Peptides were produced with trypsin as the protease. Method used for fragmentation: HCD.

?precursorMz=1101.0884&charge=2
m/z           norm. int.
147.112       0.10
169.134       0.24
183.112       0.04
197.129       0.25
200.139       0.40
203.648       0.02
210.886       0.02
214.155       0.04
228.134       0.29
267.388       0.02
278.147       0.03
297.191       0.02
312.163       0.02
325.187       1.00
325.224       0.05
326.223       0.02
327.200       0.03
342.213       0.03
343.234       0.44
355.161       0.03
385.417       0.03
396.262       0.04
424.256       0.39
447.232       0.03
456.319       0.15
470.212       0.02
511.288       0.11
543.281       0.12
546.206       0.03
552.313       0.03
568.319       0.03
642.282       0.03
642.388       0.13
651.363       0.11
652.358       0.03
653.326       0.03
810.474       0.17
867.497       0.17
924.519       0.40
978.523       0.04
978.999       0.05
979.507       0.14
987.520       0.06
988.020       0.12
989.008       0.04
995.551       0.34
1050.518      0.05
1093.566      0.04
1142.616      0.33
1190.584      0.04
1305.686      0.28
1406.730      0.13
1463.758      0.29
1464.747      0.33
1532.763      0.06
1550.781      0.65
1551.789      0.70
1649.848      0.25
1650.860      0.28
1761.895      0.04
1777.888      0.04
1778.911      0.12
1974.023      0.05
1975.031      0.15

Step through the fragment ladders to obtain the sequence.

The precursor appears at m/z 1101.0884 with charge 2+; its neutral mass is 2200.162 Da.

y ions read from the C-terminal end; the starting point is water plus a proton (19.018):
y1 147.112: +128.094 = K
y3 343.234: +196.122 = possibly P + V
y4 456.319: +113.085 = L/I
y(n) 642.388: +186.069 = possibly W, or A + D, or E + G
y(n) 810.474: +168.086 = possibly A + P
y(n) 867.497: +57.023 = G
y(n) 924.519: +57.022 = G
y(n) 995.551: +71.032 = A
y(n) 1142.616: +147.065 = F
y(n) 1305.686: +163.070 = Y
y(n) 1406.730: +101.044 = T
y(n) 1463.758: +57.028 = G
y(n) 1550.781: +87.023 = S
y(n) 1649.848: +99.067 = V
y(n) 1777.888: +128.040 = Q
y(n) 1974.023: +196.135 = possibly P + V
MH+ - last y ion: 227.15 = possibly A + R, or K + V, or L/I + N, or Q + V

We read the b series from the N-terminus, starting from a proton (1.007):
b2 228.134: +227.127 = possibly A + R, or L/I + N, or Q + V
b3 325.187: +97.053 = P
b4 424.256: +99.069 = V
b5 552.313: +128.057 = Q

From these steps alone: [227.127]PVQVSGTYFAGG[168.086][186.069]L[196.122]K. Each L may be isoleucine.

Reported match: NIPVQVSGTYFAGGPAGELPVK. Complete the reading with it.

227.127 = NI (calculated 227.127)
168.086 = PA (calculated 168.090)
186.069 = GE (calculated 186.064)
196.122 = PV (calculated 196.121)
Peptide mass: 2200.153 Da (calculated).

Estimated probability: 99%
Peaks accounted for: {"y(1)": 147.11, "internal-PV-CO": 169.13, "internal-PV": 197.13, "a(2)": 200.14, "b(2)": 228.13, "a(3)": 297.19, "b(3)": 325.19, "y(3)-H2O": 325.22, "internal-VQV": 327.20, "y(3)": 343.23, "internal-PAGE": 355.16, "a(4)": 396.26, "b(4)": 424.26, "y(4)": 456.32, "internal-PVQVS": 511.29, "b(5)": 552.31, "y(6)": 642.39, "y(8)": 810.47, "y(9)": 867.50, "y(10)": 924.52, "y(11)-NH3": 978.52, "y(20)-NH3^2": 979.00, "y(20)^2": 987.52, "y(20)^2+i": 988.02, "y(11)": 995.55, "y(12)": 1142.62, "y(13)": 1305.69, "y(14)": 1406.73, "y(15)": 1463.76, "y(16)-H2O": 1532.76, "y(16)": 1550.78, "y(16)+i": 1551.79, "y(17)": 1649.85, "y(17)+i": 1650.86, "y(18)": 1777.89, "y(20)": 1974.02}